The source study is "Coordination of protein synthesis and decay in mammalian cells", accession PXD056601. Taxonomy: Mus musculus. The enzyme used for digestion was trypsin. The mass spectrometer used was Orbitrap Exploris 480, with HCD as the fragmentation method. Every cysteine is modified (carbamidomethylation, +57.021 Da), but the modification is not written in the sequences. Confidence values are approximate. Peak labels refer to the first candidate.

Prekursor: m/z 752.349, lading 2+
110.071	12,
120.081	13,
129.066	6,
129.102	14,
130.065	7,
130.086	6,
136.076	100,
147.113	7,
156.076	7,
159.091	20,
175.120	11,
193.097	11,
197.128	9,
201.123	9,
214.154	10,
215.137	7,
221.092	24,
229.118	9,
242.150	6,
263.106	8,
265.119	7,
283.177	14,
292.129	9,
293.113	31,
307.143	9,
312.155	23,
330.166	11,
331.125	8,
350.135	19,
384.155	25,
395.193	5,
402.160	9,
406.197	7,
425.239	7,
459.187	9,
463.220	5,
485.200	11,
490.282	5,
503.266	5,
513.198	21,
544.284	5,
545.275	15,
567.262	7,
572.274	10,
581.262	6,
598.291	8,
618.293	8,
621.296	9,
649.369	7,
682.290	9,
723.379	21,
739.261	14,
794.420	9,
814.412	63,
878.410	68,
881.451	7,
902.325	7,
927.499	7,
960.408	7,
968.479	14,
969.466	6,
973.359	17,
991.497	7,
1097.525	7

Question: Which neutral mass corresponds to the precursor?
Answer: 1502.683 Da, calculated as (m/z − 1.00728) × 2.

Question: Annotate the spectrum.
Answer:
y1-H2O: 129.102
y1-NH3: 130.086
Y immonium: 136.076
y1: 147.113
a2: 193.097
b2: 221.092
y2: 307.143
internal PVD: 312.155
internal GYE: 350.135
b3: 384.155
internal YEI: 406.197
internal IPVD: 425.239
internal PVDM[+15.9949]: 459.187
internal GYEI: 463.220
a4: 485.200
y4-CH4SO: 503.266
b4: 513.198
y4: 567.262
internal PVDM[+15.9949]L: 572.274
y5-CH4SO: 618.293
y5: 682.290
y7-CH4SO: 814.412
y7: 878.410
y8-CH4SO: 927.499
y8: 991.497

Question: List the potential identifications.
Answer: YGYEIPVDM[+15.9949]LCK (99%)

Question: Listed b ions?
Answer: b2, b3 and b4.

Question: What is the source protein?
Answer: Proteasome subunit alpha type-6 (Psma6, Q9QUM9), residues 105 to 116.

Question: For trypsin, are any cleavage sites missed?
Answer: Missed cleavages: none.

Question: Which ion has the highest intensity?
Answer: m/z 136.076, ion Y immonium, the immonium ion of tyrosine.